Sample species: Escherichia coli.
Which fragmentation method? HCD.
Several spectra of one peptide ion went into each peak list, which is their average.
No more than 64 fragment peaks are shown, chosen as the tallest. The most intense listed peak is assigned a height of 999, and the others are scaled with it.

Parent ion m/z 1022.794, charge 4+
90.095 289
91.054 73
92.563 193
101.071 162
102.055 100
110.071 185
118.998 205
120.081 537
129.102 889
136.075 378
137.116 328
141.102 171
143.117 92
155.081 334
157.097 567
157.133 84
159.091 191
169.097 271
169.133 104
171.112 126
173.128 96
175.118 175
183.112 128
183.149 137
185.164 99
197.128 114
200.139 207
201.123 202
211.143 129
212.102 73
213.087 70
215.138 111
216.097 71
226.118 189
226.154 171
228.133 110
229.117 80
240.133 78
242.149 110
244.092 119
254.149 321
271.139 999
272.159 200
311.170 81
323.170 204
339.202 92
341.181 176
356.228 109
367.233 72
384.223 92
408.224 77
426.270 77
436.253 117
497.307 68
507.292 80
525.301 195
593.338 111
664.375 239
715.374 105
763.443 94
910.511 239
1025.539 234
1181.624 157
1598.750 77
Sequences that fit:
#1 GVNLPGVSIALPALAEKDKQDLIFGCEQGVDFVAASFIR: 0.90
Modified residues: none | Elemental formula: C185H295N47O55S | Calculated mass: 4087.1452 Da | Cleavages seen: 11 of 38 | Taxon: Escherichia coli
Fragment annotation: {"175.118": "y1", "593.338": "y5", "664.375": "y6", "763.443": "y7", "910.511": "y8", "1025.539": "y9", "1181.624": "y11", "1598.750": "y15", "157.097": "b2", "271.139": "b3", "384.223": "b4", "129.102": "a2", "356.228": "a4", "242.149": "internal-VAA", "254.149": "internal-PGV", "272.159": "internal-SIA", "341.181": "internal-PGVS", "367.233": "internal-LPGV", "525.301": "internal-PGVSIA", "101.071": "immonium Q", "102.055": "immonium E", "120.081": "immonium F"}